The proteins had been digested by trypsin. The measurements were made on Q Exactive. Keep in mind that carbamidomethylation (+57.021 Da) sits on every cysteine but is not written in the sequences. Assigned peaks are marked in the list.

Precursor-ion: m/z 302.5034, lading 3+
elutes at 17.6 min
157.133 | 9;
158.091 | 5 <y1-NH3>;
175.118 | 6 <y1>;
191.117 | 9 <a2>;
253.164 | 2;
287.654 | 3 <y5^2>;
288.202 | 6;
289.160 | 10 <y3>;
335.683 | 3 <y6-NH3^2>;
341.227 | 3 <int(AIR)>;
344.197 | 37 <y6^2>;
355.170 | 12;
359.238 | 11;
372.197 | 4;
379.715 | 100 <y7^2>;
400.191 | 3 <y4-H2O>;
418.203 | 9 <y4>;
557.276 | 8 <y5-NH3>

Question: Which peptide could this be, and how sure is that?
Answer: FAIREGGR
Estimated confidence: near certain, 99%